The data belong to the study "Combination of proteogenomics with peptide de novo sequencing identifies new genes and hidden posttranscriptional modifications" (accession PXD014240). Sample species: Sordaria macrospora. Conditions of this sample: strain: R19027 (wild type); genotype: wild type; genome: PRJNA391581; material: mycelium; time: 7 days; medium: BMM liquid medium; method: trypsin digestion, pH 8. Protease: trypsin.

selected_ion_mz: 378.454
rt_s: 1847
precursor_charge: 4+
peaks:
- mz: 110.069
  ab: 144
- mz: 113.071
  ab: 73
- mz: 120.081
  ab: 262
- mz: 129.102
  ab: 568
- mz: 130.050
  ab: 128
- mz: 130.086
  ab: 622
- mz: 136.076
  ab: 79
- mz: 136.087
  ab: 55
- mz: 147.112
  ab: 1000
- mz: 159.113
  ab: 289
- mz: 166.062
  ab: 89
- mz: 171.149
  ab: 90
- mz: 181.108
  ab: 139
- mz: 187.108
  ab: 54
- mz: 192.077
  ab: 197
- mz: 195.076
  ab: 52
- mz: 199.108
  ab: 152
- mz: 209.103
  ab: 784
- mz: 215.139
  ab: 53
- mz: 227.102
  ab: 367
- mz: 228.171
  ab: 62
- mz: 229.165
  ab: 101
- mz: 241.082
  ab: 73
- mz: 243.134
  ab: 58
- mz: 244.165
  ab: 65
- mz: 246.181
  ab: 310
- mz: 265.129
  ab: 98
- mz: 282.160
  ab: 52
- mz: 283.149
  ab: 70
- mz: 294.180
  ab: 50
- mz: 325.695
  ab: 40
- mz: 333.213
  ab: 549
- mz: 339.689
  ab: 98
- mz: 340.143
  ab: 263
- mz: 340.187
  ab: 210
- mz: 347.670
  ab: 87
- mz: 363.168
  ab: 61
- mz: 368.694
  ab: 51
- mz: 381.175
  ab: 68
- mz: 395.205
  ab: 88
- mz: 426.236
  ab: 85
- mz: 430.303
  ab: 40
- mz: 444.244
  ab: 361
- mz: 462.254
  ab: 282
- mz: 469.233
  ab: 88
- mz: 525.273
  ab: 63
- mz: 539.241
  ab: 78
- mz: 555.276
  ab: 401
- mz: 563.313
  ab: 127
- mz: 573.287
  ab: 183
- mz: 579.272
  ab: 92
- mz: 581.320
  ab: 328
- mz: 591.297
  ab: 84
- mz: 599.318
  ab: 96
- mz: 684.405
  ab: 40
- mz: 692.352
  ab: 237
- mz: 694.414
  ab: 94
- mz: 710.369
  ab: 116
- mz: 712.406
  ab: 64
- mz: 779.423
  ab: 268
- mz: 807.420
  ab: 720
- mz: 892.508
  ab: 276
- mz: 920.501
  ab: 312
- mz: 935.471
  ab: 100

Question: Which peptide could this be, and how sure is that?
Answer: AHMKLPELEESVK (99%)

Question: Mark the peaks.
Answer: immonium H (110.069) | y1-H2O+ (129.102) | y1-NH3+ (130.086) | y1+ (147.112) | internal-SV-CO (159.113) | a2+ (181.108) | internal-SV (187.108) | internal-PE-CO (199.108) | b2+ (209.103) | internal-EL-CO (215.139) | internal-PE (227.102) | y2-H2O+ (228.171) | internal-EL (243.134) | y2+ (246.181) | b5-H2O++ (282.160) | y3+ (333.213) | b6++ (339.689) | b3+ (340.143) | internal-LPE (340.187) | b7-H2O++ (395.205) | y4-H2O+ (444.244) | y4+ (462.254) | b9++ (525.273) | b5-H2O+ (563.313) | y5-H2O+ (573.287) | b5+ (581.320) | y5+ (591.297) | a7+ (779.423) | b7+ (807.420) | a8+ (892.508) | b8+ (920.501)

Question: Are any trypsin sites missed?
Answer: Total missed: 1 (after K4).

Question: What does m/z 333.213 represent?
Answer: The peak at m/z 333.213 comes from y3+, that is, the last 3 residues (SVK), charge 1+.